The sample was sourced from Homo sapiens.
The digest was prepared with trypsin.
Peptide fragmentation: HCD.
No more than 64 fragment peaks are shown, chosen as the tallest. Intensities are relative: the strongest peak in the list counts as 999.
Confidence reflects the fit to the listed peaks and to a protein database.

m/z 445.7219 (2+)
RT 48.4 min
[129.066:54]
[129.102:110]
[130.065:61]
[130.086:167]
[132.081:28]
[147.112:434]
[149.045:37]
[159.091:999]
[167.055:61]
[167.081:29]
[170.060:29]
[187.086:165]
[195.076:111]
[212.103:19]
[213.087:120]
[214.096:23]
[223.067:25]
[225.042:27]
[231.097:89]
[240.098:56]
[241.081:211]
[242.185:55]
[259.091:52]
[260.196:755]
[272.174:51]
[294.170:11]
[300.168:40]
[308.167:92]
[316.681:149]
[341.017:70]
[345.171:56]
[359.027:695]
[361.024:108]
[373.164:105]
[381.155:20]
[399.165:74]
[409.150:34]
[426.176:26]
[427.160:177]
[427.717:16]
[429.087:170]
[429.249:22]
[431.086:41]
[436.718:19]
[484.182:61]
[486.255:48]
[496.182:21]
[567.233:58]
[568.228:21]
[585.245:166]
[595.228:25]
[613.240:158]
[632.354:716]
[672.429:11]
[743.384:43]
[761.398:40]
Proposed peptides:
- EQ[Deamidated]WWLK - 0.95
Mods: deamidation on Q2
Error: -4.7 ppm
Share of listed intensity explained: 64%
Cleavages seen: 4 of 5
Neutral mass: 889.429 Da
Order not fixed by the main ion series: none
Assignments: 129.102 (y1-H2O); 130.086 (y1-NH3); 147.112 (y1); 159.091 (immonium W); 231.097 (a2); 241.081 (b2-H2O); 242.185 (y2-H2O); 259.091 (b2); 260.196 (y2); 272.174 (internal WL-CO); 300.168 (internal WL); 308.167 (y4-NH3^2+); 316.681 (y4^2+); 345.171 (internal WW-CO); 373.164 (internal WW); 427.160 (b3-H2O); 429.249 (y3-NH3); 436.718 (prec-H2O^2+); 613.240 (b4-H2O); 632.354 (y4); 761.398 (y5)